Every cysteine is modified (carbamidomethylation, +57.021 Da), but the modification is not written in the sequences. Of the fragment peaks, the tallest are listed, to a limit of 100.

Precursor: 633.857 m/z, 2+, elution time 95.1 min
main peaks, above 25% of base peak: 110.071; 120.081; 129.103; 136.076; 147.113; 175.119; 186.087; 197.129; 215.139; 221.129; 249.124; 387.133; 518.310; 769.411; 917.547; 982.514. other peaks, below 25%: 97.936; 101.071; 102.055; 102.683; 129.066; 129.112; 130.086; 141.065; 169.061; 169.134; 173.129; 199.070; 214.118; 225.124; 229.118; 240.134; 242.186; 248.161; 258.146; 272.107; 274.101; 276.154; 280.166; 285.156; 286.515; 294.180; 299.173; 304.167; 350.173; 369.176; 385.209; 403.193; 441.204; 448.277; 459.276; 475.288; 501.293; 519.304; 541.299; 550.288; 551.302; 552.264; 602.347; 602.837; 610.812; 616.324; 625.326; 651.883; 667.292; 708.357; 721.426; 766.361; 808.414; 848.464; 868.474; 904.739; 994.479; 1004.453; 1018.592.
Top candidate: TFTPVFVGSALK (90%)
Modifications: none
Calculated mass: 1265.7020 Da
Backbone bonds with an ion: 5 of 11
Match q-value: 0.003
From protein: Elongation factor G, mitochondrial (v1g236547, A7RR04)
Protein's organism: Nematostella vectensis
Measured neutral mass: 1265.699 Da
Marked peaks:
120.081: Imm-F
129.103: y1-H2O
130.086: y1-NH3
147.113: y1
221.129: a2
242.186: y2-H2O
249.124: b2
304.167: internal FVG
350.173: b3
459.276: y9++
475.288: y5
501.293: y10-NH3++
721.426: y7
917.547: y9
1018.592: y10

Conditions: organism=Nematostella vectensis. The study compares proteomes, especially toxin abundances, across life stages of the sea anemone Nematostella vectensis. Unfertilized eggs (4 replicates) were re-run separately from other stages to avoid carry-over of abundant adult toxins, and one adult female sample was re-run for comparability with the earlier dataset. The sample was digested using trypsin. For these measurements the instrument was Q Exactive and fragmentation was done by HCD.